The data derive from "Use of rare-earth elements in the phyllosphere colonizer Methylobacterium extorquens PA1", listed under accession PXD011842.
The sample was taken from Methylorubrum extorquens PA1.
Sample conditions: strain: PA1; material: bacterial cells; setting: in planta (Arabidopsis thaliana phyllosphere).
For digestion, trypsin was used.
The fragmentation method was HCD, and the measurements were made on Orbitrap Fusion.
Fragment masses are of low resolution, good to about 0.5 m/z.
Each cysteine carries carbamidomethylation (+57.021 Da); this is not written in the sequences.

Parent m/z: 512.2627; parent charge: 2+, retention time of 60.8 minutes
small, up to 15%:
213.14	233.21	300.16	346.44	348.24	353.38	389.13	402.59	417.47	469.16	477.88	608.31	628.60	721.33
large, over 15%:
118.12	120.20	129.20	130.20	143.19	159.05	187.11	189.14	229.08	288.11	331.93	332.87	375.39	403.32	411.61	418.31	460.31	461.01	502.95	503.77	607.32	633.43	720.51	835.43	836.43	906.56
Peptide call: KMEAFIDAV (99%)
PTMs: none
Chemical formula: C46H74N10O14S
Monoisotopic mass: 1022.5107 Da
Precursor error: +0.2 ppm
Share of listed intensity explained: 54%
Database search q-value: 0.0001
Neutral mass: 1022.511 Da
Stretches of unproven order: K1-E3
Peak annotations: 118.12 -> y1, 189.14 -> y2, 389.13 -> b3, 460.31 -> b4, 607.32 -> b5, 720.51 -> b6, 835.43 -> b7, 418.31 -> b7^2, 906.56 -> b8, 502.95 -> precursor-H2O^2, 120.20 -> imm. F, 608.31 -> b5 iso1, 721.33 -> b6 iso1, 836.43 -> b7 iso1